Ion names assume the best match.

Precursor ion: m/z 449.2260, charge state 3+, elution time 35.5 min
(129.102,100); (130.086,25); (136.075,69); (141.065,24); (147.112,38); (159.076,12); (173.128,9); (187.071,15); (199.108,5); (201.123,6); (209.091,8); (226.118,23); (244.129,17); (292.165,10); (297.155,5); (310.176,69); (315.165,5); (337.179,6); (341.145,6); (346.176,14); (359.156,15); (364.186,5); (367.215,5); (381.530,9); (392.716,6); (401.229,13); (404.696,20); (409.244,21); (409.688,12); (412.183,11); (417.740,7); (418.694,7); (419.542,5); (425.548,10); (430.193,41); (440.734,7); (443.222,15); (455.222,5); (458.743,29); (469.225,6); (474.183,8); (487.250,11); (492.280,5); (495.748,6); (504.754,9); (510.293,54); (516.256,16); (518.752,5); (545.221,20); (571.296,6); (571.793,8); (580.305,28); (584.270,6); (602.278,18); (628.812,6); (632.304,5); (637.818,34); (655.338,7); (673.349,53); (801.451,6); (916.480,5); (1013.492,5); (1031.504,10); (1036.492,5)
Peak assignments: 129.10 (y1-H2O), 130.09 (y1-NH3), 136.08 (immonium Y), 147.11 (y1), 159.08 (a2), 173.13 (int TV-CO), 187.07 (b2), 201.12 (int TV), 244.13 (int DK), 292.17 (y2-H2O), 297.16 (b3-H2O), 310.18 (y2), 315.17 (b3), 337.18 (y5 2+), 346.18 (int YTV-H2O), 359.16 (int DKD), 364.19 (int YTV), 392.72 (y6-NH3 2+), 401.23 (y6 2+), 409.24 (y3), 409.69 (b7-H2O 2+), 412.18 (b4-H2O), 418.69 (b7 2+), 425.55 (y10 3+), 430.19 (b4), 443.22 (p-H2O 3+), 458.74 (y7 2+), 474.18 (int DKDD), 487.25 (int KDDK), 492.28 (y4-H2O), 510.29 (y4), 516.26 (y8 2+), 518.75 (b9 2+), 545.22 (b5), 571.30 (y9-H2O 2+), 571.79 (y9-NH3 2+), 580.31 (y9 2+), 628.81 (y10-H2O 2+), 637.82 (y10 2+), 673.35 (y5), 801.45 (y6), 916.48 (y7), 1013.49 (y8-H2O), 1031.50 (y8), 1036.49 (b9)
Best match: ADKDDKYTVYK, 0.99
Elemental formula: C60H92N14O21
Calculated monoisotopic mass: 1344.6561 Da
Precursor mass error: +0.0 ppm
Cleavages seen: 10 of 10
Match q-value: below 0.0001
Protein match: Cell wall-binding repeat protein (CLOSTASPAR_06705, C0DBP8)
Residues: 406-416
Protein's organism: [Clostridium] asparagiforme
Precursor neutral mass: 1344.656 Da

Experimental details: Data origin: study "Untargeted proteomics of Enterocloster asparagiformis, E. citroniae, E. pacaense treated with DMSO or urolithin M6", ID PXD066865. Conditions of this sample: material: cell lysate; treatment: vehicle (DMSO); time: 4 h. The proteins underwent trypsin digestion. Run on Orbitrap Fusion.